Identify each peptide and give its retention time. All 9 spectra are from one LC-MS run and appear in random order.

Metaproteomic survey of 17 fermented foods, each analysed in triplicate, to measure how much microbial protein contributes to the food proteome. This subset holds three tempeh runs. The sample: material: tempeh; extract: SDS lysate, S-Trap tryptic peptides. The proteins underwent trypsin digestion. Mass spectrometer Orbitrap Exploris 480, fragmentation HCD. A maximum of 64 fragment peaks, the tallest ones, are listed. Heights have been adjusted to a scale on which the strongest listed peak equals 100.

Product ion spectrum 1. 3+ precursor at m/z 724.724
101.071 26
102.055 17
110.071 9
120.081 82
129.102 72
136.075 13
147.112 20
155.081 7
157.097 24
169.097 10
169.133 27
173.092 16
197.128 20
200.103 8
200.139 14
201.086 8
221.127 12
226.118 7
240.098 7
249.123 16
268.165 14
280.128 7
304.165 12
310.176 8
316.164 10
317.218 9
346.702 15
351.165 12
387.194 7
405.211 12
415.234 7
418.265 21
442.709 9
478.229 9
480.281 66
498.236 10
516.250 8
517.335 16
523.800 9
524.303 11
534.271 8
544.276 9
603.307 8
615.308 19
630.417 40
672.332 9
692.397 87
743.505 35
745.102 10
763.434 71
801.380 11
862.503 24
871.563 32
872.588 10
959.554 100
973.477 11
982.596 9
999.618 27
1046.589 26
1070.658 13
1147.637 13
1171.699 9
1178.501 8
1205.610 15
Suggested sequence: EAPAFVEQETAQQILVTGIK
Confidence: 99%
Labelled peaks: imm F (120.081); y1-H2O (129.102); y6 (630.417); y7 (743.505); y8 (871.563); y9 (999.618); imm Q (101.071); y4 (418.265); y1 (147.112); b6 (615.308); a1 (102.055); y5 (517.335); a2 (173.092); y10 (1070.658); b4-H2O (351.165); b5-H2O (498.236); internal PAF (316.164); y11 (1171.699); y3 (317.218); y9-NH3 (982.596); internal PAFVE (544.276); internal PAFVEQ (672.332); b2 (201.086); b5 (516.250); b3-H2O (280.128); internal PAFV (415.234)
Probable co-eluting peptide: GVFTFEDETTSPVAPATLYK, charge 3, m/z 725.03; its peaks: b2 (157.097); b3 (304.165); y2 (310.176); b4 (405.211); y4 (524.303); y6 (692.397); y7 (763.434); y8 (862.503); y9 (959.554); y10 (1046.589); y11 (1147.637)
Retention time: 93.6 min

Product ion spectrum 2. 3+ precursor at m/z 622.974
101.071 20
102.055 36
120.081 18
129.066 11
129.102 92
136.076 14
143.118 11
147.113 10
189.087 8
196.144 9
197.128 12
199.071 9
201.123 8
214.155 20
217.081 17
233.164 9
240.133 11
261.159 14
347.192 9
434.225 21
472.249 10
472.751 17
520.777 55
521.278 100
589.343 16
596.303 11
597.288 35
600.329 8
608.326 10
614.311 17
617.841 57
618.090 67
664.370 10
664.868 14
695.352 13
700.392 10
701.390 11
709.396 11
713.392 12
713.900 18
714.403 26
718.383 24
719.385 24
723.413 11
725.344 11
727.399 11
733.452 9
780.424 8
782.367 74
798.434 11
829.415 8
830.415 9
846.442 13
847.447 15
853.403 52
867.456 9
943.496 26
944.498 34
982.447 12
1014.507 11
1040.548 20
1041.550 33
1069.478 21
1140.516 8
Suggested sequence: EKLQDIASEAGQYSAEK
Confidence: 99%
Labelled peaks: y1-H2O (129.102); y7 (782.367); y8 (853.403); a1 (102.055); y5 (597.288); y4 (434.225); y10 (1069.478); imm Q (101.071); b5 (614.311); imm Y (136.076); y9 (982.447); b7 (798.434); b2-H2O (240.133); b9 (1014.507); b6 (727.399); b5-H2O (596.303); y6 (725.344); y1 (147.113); y3 (347.192); b8-H2O (867.456); b7-H2O (780.424); y11 (1140.516)
Retention time: 57.4 min

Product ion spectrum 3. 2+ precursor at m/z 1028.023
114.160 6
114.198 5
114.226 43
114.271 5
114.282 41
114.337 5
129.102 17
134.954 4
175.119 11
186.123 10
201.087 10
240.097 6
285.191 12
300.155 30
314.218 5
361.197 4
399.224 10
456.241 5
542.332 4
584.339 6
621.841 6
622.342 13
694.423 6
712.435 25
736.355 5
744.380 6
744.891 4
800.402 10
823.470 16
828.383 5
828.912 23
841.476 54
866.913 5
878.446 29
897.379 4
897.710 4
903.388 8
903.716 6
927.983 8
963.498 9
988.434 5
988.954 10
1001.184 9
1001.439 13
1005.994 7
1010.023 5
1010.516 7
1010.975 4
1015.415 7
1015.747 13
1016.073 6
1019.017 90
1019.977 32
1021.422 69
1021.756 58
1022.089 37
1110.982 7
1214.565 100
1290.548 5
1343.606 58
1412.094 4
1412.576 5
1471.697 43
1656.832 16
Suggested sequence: EAVVGKKEPSTTTNSYSTR
Confidence: 99%
Labelled peaks: y11 (1214.565); prec-H2O(2+) (1019.017); y12 (1343.606); b8 (841.476); y13 (1471.697); b3 (300.155); y16(2+) (878.446); b7 (712.435); y15(2+) (828.912); b8-H2O (823.470); y15 (1656.832); internal VGK (285.191); y1 (175.119); b2 (201.087); y14(2+) (800.402); b4 (399.224); internal GK (186.123); y18(2+) (963.498); y17(2+) (927.983); b7-H2O (694.423); b6 (584.339); internal GKK (314.218); b5 (456.241); y7 (828.383); y13(2+) (736.355)
Retention time: 34.6 min

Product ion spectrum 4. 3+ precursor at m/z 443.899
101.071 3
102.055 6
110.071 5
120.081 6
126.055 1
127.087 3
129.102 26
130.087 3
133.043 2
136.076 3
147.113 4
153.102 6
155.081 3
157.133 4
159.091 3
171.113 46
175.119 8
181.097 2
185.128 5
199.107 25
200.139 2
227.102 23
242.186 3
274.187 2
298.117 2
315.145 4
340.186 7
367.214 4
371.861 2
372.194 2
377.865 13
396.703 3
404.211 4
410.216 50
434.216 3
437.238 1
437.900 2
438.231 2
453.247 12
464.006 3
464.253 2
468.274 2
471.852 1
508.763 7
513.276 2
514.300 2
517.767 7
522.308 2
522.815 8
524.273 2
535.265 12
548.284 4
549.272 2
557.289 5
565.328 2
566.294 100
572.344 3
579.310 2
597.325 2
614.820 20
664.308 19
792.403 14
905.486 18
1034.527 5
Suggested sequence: TPPELKETC(+57.02)VR
Confidence: 99%
Labelled peaks: y9(2+) (566.294); y10(3+) (410.216); a2 (171.113); b2 (199.107); internal PE (227.102); y10(2+) (614.820); y5 (664.308); y7 (905.486); y6 (792.403); y9(3+) (377.865); y4 (535.265); y7(2+) (453.247); y1 (175.119); y8-H2O(2+) (508.763); internal PEL (340.186); y8(2+) (517.767); imm E (102.055); y8 (1034.527); y9-H2O(2+) (557.289); y3 (434.216); internal LK (242.186); y6(2+) (396.703); b2-H2O (181.097); prec-H2O(3+) iso1 (438.231); internal PELKE (597.325); prec-H2O(3+) (437.900); y2 (274.187); imm C(cam) (133.043); internal PPEL (437.238)
Retention time: 40.2 min

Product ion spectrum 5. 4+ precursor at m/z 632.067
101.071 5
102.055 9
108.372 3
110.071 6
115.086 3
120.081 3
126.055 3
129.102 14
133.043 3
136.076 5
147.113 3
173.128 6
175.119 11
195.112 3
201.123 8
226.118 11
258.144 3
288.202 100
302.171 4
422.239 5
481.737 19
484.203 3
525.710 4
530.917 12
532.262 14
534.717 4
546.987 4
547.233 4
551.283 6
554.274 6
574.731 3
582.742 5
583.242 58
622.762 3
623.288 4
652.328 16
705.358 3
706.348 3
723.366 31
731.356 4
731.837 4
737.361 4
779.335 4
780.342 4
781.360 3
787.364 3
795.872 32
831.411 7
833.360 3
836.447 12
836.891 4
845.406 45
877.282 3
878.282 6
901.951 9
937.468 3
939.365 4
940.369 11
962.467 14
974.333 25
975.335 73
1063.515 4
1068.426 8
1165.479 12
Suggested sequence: KKDEEDKPHPQEEVIATEFQK
Confidence: 99%
Labelled peaks: b14(2+) (845.406); b13(2+) (795.872); y6 (723.366); y5 (652.328); b2(2+) (129.102); y7 (836.447); b13(3+) (530.917); imm E (102.055); b15(2+) (901.951); y4 (551.283); imm H (110.071); b9(2+) (554.274); imm Q (101.071); y3 (422.239); b12(2+) (731.356); b14-NH3(2+) (836.891); y6-H2O (705.358); b13-NH3(2+) (787.364); imm F (120.081); y1 (147.113); internal PQEE (484.203); y2-NH3 (258.144); b16(2+) (937.468)
Retention time: 43.1 min

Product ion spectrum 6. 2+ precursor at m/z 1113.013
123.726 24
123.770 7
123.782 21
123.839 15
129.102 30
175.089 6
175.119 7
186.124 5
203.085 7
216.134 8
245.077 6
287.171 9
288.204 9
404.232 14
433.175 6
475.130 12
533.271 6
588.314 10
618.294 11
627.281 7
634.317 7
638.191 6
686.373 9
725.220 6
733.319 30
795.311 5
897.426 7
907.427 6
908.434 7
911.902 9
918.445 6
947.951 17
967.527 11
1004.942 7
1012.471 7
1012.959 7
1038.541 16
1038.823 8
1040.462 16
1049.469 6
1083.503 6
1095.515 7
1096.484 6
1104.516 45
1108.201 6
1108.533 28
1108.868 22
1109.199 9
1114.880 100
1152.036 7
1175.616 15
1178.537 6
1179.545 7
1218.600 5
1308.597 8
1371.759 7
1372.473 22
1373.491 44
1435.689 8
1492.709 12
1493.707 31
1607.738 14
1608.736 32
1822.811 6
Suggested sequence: AMETGKDGKEAAESWTEWAK
Confidence: 99%
Labelled peaks: prec-NH3(2+) (1104.516); y1-H2O (129.102); b7 (733.319); y14 (1607.738); y3 (404.232); y13 (1492.709); b6 (618.294); internal TGK (287.171); y12 (1435.689); y7 iso1 (908.434); b2 (203.085); y10 iso1 (1179.545); y5 (634.317); y7 (907.427); y4 (533.271); b9 (918.445); b4 (433.175); a2 (175.089); y10 (1178.537)
Retention time: 60.0 min

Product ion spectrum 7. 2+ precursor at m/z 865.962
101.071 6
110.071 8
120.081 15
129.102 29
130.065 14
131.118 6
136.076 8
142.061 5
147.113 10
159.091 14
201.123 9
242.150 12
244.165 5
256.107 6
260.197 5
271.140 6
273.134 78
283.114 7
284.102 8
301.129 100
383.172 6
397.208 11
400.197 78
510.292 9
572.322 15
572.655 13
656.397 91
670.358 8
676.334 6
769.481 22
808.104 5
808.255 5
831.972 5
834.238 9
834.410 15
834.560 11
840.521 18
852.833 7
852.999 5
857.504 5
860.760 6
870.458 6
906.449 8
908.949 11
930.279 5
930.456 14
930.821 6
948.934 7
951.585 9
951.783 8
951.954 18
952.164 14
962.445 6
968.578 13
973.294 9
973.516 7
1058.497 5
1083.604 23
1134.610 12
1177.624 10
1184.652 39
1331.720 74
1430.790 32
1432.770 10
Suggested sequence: NWVFTDQALPADLIK
Confidence: 99%
Labelled peaks: b2 (301.129); y6 (656.397); a2 (273.134); b3 (400.197); y12 (1331.720); y11 (1184.652); y13 (1430.790); y1-H2O (129.102); y10 (1083.604); y7 (769.481); y8 (840.521); imm F (120.081); imm W (159.091); y9 (968.578); internal LPAD (397.208); y1 (147.113); internal PADLI (510.292); b2-NH3 (284.102); imm Q (101.071); b8 (962.445); b3-NH3 (383.172); y2 (260.197); b9-NH3 (1058.497)
Retention time: 103.5 min

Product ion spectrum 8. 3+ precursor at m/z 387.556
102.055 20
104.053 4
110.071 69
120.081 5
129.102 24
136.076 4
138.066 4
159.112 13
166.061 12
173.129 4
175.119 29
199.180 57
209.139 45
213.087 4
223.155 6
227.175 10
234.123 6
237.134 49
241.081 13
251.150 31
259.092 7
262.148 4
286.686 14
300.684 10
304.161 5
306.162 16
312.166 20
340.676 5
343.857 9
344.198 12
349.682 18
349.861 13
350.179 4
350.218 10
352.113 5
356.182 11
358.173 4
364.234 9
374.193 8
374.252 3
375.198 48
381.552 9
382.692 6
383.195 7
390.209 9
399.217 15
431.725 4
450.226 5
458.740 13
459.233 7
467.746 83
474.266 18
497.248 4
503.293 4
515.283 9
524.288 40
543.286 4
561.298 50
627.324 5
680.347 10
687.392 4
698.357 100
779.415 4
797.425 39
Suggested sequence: LLHVHSVAER
Confidence: 99%
Labelled peaks: y6 (698.357); y8(2+) (467.746); imm H (110.071); a2 (199.180); y5 (561.298); internal HV (237.134); y3 (375.198); internal HV-CO (209.139); y9(2+) (524.288); y7 (797.425); internal LH (251.150); y1 (175.119); imm E (102.055); y8(3+) (312.166); y6(2+) (349.682); y4 (474.266); y7(2+) (399.217); y8-H2O(2+) (458.740); y9(3+) (349.861); b6(2+) (344.198); b5(2+) (300.684); y6-H2O (680.347); b2 (227.175); internal LHV (350.218); prec-H2O(3+) (381.552); b3 (364.234); y9-H2O(2+) (515.283); y7-H2O(2+) (390.209); internal HVH (374.193); y8-NH3(2+) (459.233); internal LH-CO (223.155); y6-H2O(2+) (340.676); y2 (304.161); y7-H2O (779.415); y5-H2O (543.286); y3-NH3 (358.173); b6 (687.392)
Retention time: 37.3 min

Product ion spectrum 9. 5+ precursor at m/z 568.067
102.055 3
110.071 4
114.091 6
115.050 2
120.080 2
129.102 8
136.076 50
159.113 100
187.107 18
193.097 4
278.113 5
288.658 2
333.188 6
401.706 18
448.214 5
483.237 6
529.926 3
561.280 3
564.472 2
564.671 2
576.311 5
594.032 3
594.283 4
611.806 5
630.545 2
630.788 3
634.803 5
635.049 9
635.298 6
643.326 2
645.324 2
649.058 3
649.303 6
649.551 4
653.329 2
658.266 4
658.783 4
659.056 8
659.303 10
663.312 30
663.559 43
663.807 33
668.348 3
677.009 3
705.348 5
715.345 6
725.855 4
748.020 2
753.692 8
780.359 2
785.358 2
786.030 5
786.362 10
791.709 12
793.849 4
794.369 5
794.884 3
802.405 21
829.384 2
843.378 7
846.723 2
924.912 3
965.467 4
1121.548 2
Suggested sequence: SVGGYNDDANKQHDITGVYPEKDTGR
Confidence: 99%
Labelled peaks: a2 (159.113); imm Y (136.076); y7 (802.405); b2 (187.107); y7(2+) (401.706); y21(3+) (791.709); y20(3+) (753.692); y19(3+) (715.345); y8(2+) (483.237); y3 (333.188); y5 (576.311); internal YN (278.113); y4 (448.214); y11(2+) (611.806); y6 (705.348); y8 (965.467); imm H (110.071); y13(2+) (725.855); y18(3+) (677.009); imm E (102.055); y12(2+) (668.348); y10(2+) (561.280); y14(3+) (529.926); y17(3+) (653.329); prec-H2O(5+) iso1 (564.671); prec-H2O(5+) (564.472); internal GG (115.050); y5(2+) (288.658); y10 (1121.548)
Retention time: 43.9 min